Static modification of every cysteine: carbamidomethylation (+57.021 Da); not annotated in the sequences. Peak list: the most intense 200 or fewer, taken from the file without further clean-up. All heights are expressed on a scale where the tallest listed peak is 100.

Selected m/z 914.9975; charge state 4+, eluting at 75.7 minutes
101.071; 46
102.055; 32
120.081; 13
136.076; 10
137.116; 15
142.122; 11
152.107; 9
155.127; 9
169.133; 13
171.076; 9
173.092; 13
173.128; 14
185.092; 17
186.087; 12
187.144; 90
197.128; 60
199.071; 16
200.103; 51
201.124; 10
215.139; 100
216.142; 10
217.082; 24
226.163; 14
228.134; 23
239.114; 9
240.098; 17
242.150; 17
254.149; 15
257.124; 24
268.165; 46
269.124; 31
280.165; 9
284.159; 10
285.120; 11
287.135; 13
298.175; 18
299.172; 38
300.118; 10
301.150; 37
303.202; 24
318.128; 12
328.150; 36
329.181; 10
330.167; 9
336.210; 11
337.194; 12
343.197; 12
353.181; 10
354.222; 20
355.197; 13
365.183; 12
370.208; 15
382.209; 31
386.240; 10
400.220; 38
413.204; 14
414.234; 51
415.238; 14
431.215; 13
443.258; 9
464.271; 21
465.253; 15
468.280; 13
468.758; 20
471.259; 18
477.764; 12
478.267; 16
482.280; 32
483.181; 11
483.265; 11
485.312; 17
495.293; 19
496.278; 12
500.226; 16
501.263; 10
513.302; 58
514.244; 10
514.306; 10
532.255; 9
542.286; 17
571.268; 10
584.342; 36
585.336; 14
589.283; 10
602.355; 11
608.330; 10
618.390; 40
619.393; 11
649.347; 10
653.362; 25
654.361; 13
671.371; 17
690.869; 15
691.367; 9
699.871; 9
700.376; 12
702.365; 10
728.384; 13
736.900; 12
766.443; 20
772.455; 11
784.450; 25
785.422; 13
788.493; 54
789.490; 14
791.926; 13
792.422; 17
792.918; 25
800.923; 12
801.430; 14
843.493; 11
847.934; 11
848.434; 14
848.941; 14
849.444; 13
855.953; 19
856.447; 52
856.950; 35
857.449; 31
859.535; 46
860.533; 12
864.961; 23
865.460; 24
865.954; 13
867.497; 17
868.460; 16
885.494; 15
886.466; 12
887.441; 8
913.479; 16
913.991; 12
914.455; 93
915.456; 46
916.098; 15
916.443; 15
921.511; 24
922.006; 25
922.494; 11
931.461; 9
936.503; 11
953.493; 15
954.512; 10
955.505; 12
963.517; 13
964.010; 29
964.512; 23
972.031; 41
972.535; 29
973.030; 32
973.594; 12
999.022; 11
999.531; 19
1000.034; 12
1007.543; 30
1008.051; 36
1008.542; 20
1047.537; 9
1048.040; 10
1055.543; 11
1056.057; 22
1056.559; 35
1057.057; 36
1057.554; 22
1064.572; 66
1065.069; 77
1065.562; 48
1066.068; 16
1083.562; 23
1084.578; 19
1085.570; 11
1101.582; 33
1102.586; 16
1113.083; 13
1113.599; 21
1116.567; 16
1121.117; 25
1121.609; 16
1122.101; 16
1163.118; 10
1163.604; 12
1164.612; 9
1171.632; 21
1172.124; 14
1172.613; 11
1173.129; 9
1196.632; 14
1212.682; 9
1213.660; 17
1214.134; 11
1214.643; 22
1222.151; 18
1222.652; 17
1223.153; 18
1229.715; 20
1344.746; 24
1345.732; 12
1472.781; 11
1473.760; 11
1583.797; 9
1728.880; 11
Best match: LTAQVASLTSELTTLNATIQQQDQELAGLK(+8)QQAK(+8) (0.99)
Modified residues: a heavy SILAC label on K30 and a heavy SILAC label on K34
Calculated mass: 3655.9603 Da
Precursor mass error: +0.2 ppm
Explained intensity: 70%
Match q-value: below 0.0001
From protein: Nuclear mitotic apparatus protein 1 (NUMA1, Q14980)
Species: Homo sapiens
Neutral mass: 3655.961 Da
Stretches of unproven order: L1-T2, A3-Q4, S10-E11, Q24-L26, G28-L29
Fragment assignments:
101.07: imm. Q
102.06: imm. E
137.12: y(1)-H2O
155.13: y(1)
173.09: int(TA)
173.13: int(SL-CO)
186.09: int(NA)
187.14: a(2)
197.13: b(2)-H2O
199.07: int(SE-H2O)
200.10: int(AQ)
201.12: int(SL)
215.14: b(2)
216.14: b(2) 13C
217.08: int(SE)
226.16: y(2)
228.13: int(QV)
242.15: int(IQ)
257.12: int(QQ)
268.17: b(3)-H2O
269.12: int(NAT-H2O)
287.14: int(NAT)
299.17: int(AQV)
300.12: int(TSE-H2O)
301.15: int(TAQ)
318.13: int(TSE)
329.18: int(TLN)
330.17: int(SEL)
336.21: y(3)-H2O
337.19: y(3)-NH3
343.20: int(TIQ)
354.22: y(3)
370.21: int(IQQ)
386.24: y(7)-NH3^2
400.22: int(TAQV)
414.23: b(4)
415.24: b(4) 13C
431.22: int(LTSE)
464.27: y(4)-H2O
465.25: y(4)-NH3
471.26: int(TIQQ)
482.28: y(4)
495.29: b(5)-H2O
496.28: b(5)-NH3
513.30: b(5)
514.31: b(5) 13C
584.34: b(6)
618.39: y(5)
619.39: y(5) 13C
653.36: b(7)-H2O
654.36: b(7)-H2O 13C
671.37: b(7)
728.38: y(13)-NH3^2
736.90: y(13)^2
766.44: b(8)-H2O
784.45: b(8)
788.49: y(7)
789.49: y(7) 13C
791.93: y(14)-H2O^2
792.42: y(14)-NH3^2
792.92: y(14)-NH3^2 13C
800.92: y(14)^2
801.43: y(14)^2 13C
855.95: y(15)-H2O^2
856.45: y(15)-NH3^2
856.95: y(15)-NH3^2 13C
857.45: y(15)-NH3^2 13C2
859.54: y(8)
860.53: y(8) 13C
864.96: y(15)^2
865.46: y(15)^2 13C
865.95: y(15)^2 13C2
867.50: b(9)-H2O
868.46: b(9)-NH3
885.49: b(9)
921.51: y(16)^2
922.01: y(16)^2 13C
954.51: b(10)-H2O
955.51: b(10)-NH3
963.52: y(17)-NH3^2
972.03: y(17)^2
972.54: y(17)^2 13C
973.03: y(17)^2 13C2
999.02: y(18)-NH3^2
999.53: y(18)-NH3^2 13C
1000.03: y(18)-NH3^2 13C2
1007.54: y(18)^2
1008.05: y(18)^2 13C
1055.54: y(19)-H2O^2
1056.06: y(19)-NH3^2
1056.56: y(19)-NH3^2 13C
1057.06: y(19)-NH3^2 13C2
1057.55: y(19)-NH3^2 13C3
1064.57: y(19)^2
1065.07: y(19)^2 13C
1065.56: y(19)^2 13C2
1066.07: y(19)^2 13C3
1083.56: b(11)-H2O
1101.58: b(11)
1102.59: b(11) 13C
1121.12: y(20)^2
1121.61: y(20)^2 13C
1122.10: y(20)^2 13C2
1163.12: y(21)-NH3^2
1171.63: y(21)^2
1172.12: y(21)^2 13C
1196.63: b(12)-H2O
1212.68: y(11)-NH3
1213.66: y(22)-NH3^2
1214.64: b(12)
1222.15: y(22)^2
1222.65: y(22)^2 13C
1223.15: y(22)^2 13C2
1229.72: y(11)
1344.75: y(12)
1472.78: y(13)

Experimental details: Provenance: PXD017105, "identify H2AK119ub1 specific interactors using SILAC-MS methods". Sample organism: Homo sapiens. The study seeks nuclear proteins that bind specifically to nucleosomes carrying H2A lysine 119 monoubiquitination. Immobilised unmodified H2A or H2AK119ub1 mononucleosomes were incubated with SILAC light or heavy 293T nuclear extracts, and the pull-downs were combined and analysed in forward and label-swapped reverse experiments, each in duplicate. Sample details: strain: HEK293T; material: nuclear extract pull-down; extract: mononucleosome pull-down, in-gel digest; bait: H2AK119ub1 mononucleosome and unmodified H2A mononucleosome mixed. Digestion enzyme: trypsin. Fragment spectra were generated by HCD and measured on Q Exactive.